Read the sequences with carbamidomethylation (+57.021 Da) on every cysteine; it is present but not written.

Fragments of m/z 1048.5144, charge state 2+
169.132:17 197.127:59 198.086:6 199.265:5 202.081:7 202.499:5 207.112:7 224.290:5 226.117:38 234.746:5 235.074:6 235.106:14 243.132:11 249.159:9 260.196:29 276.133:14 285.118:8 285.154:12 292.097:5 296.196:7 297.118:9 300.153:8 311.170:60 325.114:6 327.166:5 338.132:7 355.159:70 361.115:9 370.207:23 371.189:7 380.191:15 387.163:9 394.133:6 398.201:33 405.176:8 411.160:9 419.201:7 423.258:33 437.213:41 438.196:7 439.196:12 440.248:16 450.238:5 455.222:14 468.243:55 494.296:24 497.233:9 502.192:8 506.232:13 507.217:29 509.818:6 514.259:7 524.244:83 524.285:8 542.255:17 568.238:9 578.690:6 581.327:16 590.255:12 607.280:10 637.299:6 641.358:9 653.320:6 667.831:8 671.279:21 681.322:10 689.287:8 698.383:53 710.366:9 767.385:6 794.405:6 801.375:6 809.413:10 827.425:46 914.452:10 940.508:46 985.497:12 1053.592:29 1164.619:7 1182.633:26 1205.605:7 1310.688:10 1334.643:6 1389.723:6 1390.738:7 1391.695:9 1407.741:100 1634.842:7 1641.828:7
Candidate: (+26.02)-IGNSGSM(+15.99)PQEIIEGFAYLK
Conf.: high
Other candidates: nothing close
Mass error: -7.3 ppm; Matched intensity: 77%; Backbone bonds with an ion: 16 of 18; Organism: Flavobacterium johnsoniae; Neutral mass: 2095.014 Da; Order taken from the database: I1-G2, L18-K19
Assignments: y12 (1407.741) | b6-18 (524.244) | int(PQE) (355.159) | b3 (311.170) | b2 (197.127) | int(PQEI) (468.243) | y6 (698.383) | y8 (940.508) | y7 (827.425) | b5-18 (437.213) | int(PQ) (226.117) | b4 (398.201) | y3 (423.258) | y9 (1053.592) | y2 (260.196) | y10 (1182.633) | y4 (494.296) | a4 (370.207) | b7-18 (671.279) | a2 (169.132) | b6 (542.255) | int(PQEII) (581.327) | b4-18 (380.191) | int(AY) (235.106) | int(GFA) (276.133) | b5 (455.222) | int(GFAY) (439.196) | int(EI) (243.132) | y7-18 (809.413) | y11 (1310.688) | y5 (641.358) | int(PQEIIE) (710.366) | int(M(+15.99)PQE) (502.192) | int(EGFA) (405.176) | int(IEG) (300.153) | b7 (689.287) | b5-17 (438.196) | int(QEI) (371.189) | y15-64 (1634.842) | b12-64 (1205.605) | a6 (514.259) | int(NS) (202.081) | int(AY-28) (207.112) | y12-18 iso1 (1390.738) | y10-18 (1164.619) | b13-64 (1334.643) | y12-18 (1389.723) | int(SM(+15.99)) (235.074) | int(GSM(+15.99)) (292.097)

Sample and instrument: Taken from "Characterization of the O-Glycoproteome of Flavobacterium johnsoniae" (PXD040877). Sample source (organism): Flavobacterium johnsoniae UW101. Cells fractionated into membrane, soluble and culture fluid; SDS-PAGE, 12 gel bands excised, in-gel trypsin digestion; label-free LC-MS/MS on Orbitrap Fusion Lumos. Sample conditions: strain: UW101; material: soluble fraction; extract: SDS-PAGE gel bands, trypsin digest. Digest: trypsin. Note that the instrument was Orbitrap Fusion Lumos.